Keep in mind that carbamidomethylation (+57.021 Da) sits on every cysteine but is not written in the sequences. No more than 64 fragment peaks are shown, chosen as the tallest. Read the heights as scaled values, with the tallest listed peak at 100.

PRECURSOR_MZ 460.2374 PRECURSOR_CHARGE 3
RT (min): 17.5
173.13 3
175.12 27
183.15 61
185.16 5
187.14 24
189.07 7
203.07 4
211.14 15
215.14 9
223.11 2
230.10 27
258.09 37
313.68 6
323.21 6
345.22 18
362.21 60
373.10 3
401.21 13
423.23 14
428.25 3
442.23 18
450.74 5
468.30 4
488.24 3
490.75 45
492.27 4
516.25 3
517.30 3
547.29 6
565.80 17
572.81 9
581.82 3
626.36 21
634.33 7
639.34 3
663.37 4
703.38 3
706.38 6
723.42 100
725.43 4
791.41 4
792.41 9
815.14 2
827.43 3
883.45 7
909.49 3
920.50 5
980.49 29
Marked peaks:
175.12,y1
183.15,internal PL-CO
189.07,b2
211.14,internal PL
230.10,internal PC-CO
258.09,internal PC
313.68,y5^2
323.21,internal PPK
362.21,y6^2
401.21,y3
442.23,y7^2
490.75,y8^2
547.29,y9^2
626.36,y5
706.38,y6-NH3
723.42,y6
883.45,y7
980.49,y8
Ranked matches: {"GMPLPCPPKPER": 0.99}
Modified residues: only the fixed ones
Elemental formula: C60H99N17O16S2
Calculated monoisotopic mass: 1377.6897 Da
Matched intensity: 73%
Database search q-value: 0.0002
Precursor neutral mass: 1377.690 Da
Order taken from the database: G1-M2, P8-K9, P10-E11

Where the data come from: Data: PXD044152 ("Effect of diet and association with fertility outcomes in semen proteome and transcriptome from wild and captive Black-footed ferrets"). The sample was prepared from Mustela nigripes. Conditions of this sample: material: semen (pooled by diet group); method: C18 nanoLC 60 min, Orbitrap Exploris 480, data-dependent acquisition. Digested with trypsin.